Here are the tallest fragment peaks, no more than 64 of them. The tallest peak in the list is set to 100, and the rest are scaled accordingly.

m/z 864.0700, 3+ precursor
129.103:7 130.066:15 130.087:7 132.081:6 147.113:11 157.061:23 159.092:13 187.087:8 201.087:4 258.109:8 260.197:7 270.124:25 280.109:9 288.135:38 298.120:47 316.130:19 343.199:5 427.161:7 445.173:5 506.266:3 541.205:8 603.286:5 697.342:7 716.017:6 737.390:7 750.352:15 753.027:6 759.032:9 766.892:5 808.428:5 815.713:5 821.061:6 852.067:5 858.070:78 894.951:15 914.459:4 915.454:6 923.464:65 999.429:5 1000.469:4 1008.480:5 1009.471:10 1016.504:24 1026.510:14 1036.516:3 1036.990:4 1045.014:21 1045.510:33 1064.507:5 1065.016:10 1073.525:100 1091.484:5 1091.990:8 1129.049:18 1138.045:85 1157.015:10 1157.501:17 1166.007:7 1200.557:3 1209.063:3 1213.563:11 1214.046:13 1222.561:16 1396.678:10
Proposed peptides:
- EWEGGWGGAQEEEREREALMLK (prob. 90%)
Modifications: none
Elemental formula: C111H168N32O38S
Theoretical neutral mass: 2589.1918 Da
Mass error: -1.4 ppm
Intensity explained: 77%
Source protein: C-type lectin domain family 11 member A (CLEC11A, Q9Y240)
Protein's organism: Homo sapiens
Neutral mass: 2589.188 Da
Stretches of unproven order: G8-Q10, E11-M20
Peak annotations: [(129.103, "y1-H2O"), (130.087, "y1-NH3"), (147.113, "y1"), (159.092, "W immonium"), (201.087, "internal EA"), (258.109, "internal QE"), (260.197, "y2"), (288.135, "a2"), (298.120, "b2-H2O"), (316.130, "b2"), (427.161, "b3-H2O"), (445.173, "b3"), (541.205, "b5-H2O"), (716.017, "y19^3"), (759.032, "y20^3"), (766.892, "y12^2"), (821.061, "y21^3"), (858.070, "precursor-H2O^3"), (894.951, "y15^2"), (914.459, "y16-H2O^2"), (923.464, "y16^2"), (999.429, "b17-H2O^2"), (1016.504, "y17^2"), (1045.014, "y18^2"), (1045.510, "y18^2 M+1"), (1065.016, "y19-NH3^2"), (1073.525, "y19^2"), (1091.484, "b19-H2O^2"), (1091.990, "b19-H2O^2 M+1"), (1129.049, "y20-H2O^2"), (1138.045, "y20^2"), (1157.015, "b20-H2O^2"), (1157.501, "b20-NH3^2"), (1166.007, "b20^2"), (1214.046, "b21-NH3^2"), (1222.561, "b21^2")]

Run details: The sample under study is from Homo sapiens. The peptides result from digestion with trypsin. The peptide ions were fragmented by HCD.